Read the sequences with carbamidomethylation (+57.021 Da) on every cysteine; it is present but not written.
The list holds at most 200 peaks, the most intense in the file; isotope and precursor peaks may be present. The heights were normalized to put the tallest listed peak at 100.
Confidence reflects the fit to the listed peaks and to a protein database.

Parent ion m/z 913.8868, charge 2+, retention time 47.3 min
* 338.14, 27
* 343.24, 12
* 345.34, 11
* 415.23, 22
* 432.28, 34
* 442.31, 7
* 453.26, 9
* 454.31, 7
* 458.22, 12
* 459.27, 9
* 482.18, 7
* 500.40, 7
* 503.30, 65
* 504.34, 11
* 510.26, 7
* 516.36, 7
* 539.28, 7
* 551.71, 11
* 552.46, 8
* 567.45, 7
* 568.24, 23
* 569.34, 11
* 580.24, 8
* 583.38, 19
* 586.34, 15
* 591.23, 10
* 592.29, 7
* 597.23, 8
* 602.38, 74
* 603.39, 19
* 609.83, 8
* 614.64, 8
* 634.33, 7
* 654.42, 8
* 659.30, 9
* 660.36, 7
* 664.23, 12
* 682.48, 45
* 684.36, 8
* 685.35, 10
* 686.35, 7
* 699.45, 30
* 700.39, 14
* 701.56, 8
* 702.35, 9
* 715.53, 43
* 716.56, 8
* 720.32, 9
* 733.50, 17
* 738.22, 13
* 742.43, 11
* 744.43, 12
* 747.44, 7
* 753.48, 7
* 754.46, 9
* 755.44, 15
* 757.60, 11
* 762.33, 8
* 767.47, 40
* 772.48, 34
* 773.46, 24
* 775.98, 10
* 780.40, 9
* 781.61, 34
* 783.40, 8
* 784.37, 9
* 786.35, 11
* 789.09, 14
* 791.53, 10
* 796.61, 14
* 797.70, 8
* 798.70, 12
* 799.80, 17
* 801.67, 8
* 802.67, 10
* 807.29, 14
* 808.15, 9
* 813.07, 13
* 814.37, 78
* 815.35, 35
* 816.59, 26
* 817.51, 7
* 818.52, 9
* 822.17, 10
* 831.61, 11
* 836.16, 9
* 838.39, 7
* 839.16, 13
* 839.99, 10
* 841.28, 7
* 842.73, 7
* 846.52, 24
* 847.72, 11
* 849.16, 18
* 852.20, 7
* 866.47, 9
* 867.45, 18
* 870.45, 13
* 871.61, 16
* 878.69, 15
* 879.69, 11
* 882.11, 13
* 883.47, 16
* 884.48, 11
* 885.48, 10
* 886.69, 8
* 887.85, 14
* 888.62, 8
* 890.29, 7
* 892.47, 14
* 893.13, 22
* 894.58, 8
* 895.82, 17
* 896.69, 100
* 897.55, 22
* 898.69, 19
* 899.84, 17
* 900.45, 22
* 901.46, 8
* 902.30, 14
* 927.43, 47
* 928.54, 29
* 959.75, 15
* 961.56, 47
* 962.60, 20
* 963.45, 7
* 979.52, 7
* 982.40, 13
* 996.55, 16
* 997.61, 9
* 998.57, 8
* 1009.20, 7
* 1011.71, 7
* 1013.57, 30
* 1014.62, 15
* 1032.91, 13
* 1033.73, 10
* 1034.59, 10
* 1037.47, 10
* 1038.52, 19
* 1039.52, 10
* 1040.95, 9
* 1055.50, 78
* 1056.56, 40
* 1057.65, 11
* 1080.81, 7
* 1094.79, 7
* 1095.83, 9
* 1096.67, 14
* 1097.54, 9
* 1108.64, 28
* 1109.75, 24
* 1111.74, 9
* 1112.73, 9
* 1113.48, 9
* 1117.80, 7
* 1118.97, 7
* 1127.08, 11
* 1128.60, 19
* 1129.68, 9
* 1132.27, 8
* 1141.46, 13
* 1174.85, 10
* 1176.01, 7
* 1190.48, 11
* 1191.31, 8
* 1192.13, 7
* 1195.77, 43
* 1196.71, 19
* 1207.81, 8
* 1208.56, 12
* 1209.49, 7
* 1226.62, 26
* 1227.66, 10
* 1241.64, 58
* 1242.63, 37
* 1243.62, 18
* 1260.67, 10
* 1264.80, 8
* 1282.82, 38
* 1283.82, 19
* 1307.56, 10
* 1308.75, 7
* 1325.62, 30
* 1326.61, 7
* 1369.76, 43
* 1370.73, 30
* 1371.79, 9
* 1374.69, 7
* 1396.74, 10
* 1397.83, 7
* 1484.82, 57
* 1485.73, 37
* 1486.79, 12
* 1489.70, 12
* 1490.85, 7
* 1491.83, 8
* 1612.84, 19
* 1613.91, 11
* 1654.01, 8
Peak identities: 338.14 y2, 343.24 b3, 453.26 y3, 458.22 b4, 568.24 y4 or b5-H2O, 586.34 b5, 699.45 y5, 700.39 y5 isotope, 744.43 a6, 754.46 b6-H2O, 755.44 b6-NH3, 772.48 b6, 814.37 y6, 815.35 y6 isotope, 883.47 b7-NH3, 884.48 b7-NH3 isotope, 900.45 b7, 901.46 b7 isotope, 927.43 y7, 928.54 y7 isotope, 996.55 b8-NH3, 997.61 b8-NH3 isotope, 1013.57 b8, 1014.62 b8 isotope, 1055.50 y8, 1056.56 y8 isotope, 1128.60 b9, 1129.68 b9 isotope, 1241.64 y9, 1242.63 y9 isotope, 1369.76 y10, 1370.73 y10 isotope, 1374.69 b11, 1484.82 y11, 1485.73 y11 isotope, 1489.70 b12, 1490.85 b12 isotope
Possible peptides:
- NDIDQWQLDMDDYR, very high
Modifications: none; Calculated mass: 1825.7577 Da; Mass error: +0.7 ppm; Cleavages seen: 9 of 13; Source protein: Uncharacterized lipoprotein YcdA (ycdA, O34538); Species: Bacillus subtilis; Residues whose order the peaks leave open: N1-I3, M10-D11, Y13-R14

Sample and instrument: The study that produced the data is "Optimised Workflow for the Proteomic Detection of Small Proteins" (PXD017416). Organism(s): Bacillus subtilis subsp. subtilis str. 168. Sample details: strain: 168 trp+; material: cells (intracellular proteins); extract: Arg-C digest; method: LTQ Orbitrap Elite, CID. Which fragmentation method? CID. Low-resolution MS/MS; allow 0.5 m/z on fragment masses.